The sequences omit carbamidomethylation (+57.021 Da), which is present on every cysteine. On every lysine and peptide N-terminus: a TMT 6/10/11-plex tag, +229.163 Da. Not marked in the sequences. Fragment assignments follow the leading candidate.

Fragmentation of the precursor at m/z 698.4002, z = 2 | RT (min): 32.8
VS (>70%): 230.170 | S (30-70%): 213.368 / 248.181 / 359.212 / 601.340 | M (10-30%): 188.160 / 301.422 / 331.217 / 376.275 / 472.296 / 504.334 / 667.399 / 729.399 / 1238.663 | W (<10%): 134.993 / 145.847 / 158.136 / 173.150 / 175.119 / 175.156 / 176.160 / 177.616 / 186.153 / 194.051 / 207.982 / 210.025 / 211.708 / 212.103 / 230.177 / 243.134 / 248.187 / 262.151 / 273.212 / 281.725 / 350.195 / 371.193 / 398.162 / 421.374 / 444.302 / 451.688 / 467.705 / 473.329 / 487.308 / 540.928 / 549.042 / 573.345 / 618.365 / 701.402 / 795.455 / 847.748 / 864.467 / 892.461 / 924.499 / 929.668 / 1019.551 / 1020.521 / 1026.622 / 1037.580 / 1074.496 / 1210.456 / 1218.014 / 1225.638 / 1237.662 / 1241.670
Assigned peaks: 376.275 y1, 504.334 y2, 667.399 y3, 795.455 y4, 924.499 y5, 1037.580 y6, 359.212 b1, 472.296 b2, 601.340 b3, 729.399 b4, 892.461 b5, 1020.521 b6, 487.308 y2-NH3, 331.217 a1, 444.302 a2, 573.345 a3, 701.402 a4, 864.467 a5, 243.134 int LE, 371.193 int LEQ, 230.170 whole tag
ID: ELEQYQK (high, 99%)
Molecular formula: C57[13C]8H104N12[15N]2O19
Calculated monoisotopic mass: 1394.7811 Da
Mass error: +3.4 ppm
Intensity explained: 61%
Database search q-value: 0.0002
Neutral mass: 1394.786 Da

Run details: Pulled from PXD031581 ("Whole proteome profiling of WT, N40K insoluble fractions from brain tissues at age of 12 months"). Species sampled: Mus musculus. Sample conditions: run type: fraction series; material: hippocampus; time: 12 months of age; extract: RIPA-insoluble fraction (8 M urea, 2% SDS); tmt mix: wild type and N40K transgenic; fraction: 36. The digest was prepared with trypsin. Note that the data were acquired on Q Exactive HF with HCD fragmentation.